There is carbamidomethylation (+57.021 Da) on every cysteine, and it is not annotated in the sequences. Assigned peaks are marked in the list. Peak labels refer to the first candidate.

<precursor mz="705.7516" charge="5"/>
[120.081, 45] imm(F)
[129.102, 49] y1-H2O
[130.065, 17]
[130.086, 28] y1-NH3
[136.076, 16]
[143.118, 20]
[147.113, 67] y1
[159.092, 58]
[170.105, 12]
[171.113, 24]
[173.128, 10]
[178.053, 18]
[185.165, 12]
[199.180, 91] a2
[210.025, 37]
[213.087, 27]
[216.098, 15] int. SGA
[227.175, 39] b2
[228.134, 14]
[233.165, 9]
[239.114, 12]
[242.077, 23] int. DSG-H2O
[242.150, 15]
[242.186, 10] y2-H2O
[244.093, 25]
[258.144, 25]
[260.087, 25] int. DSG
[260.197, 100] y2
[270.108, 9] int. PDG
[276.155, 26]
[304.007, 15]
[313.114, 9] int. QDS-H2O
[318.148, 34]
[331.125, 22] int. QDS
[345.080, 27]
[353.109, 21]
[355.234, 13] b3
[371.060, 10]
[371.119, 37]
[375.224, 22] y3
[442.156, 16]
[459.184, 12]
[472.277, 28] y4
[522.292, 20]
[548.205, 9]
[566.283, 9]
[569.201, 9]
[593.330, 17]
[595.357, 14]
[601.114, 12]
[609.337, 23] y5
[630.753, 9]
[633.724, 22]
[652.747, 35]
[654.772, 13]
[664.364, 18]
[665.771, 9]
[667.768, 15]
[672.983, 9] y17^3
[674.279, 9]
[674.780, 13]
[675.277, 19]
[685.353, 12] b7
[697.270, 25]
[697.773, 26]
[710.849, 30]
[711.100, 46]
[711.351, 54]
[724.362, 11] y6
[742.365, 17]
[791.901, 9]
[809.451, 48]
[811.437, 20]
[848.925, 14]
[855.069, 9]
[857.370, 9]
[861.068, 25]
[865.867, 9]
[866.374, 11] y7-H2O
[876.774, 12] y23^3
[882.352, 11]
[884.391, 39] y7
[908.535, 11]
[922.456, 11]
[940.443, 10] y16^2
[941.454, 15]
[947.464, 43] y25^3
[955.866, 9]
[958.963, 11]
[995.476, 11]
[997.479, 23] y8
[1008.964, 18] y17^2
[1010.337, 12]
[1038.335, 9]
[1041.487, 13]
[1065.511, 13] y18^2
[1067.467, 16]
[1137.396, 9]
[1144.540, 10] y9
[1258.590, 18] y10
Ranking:
  LLQDSGAPDGTLNIIHGQHEAVNFICDHPDIK [almost certain]
Monoisotopic mass: 3523.7154 Da; Error: +1.8 ppm; Backbone bonds with an ion: 17 of 31; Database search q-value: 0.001; Source protein: Methylmalonate-semialdehyde/malonate-semialdehyde dehydrogenase [acylating], mitochondrial (ALDH6A1, Q02252); Measured neutral mass: 3523.722 Da

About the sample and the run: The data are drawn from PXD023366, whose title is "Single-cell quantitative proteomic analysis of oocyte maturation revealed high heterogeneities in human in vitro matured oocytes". Organism(s): Homo sapiens. Experimental condition: material: oocyte (single cell); time: germinal vesicle stage; treatment: none (immature). The proteins had been digested by trypsin. Spectra were recorded on Q Exactive HF using HCD fragmentation.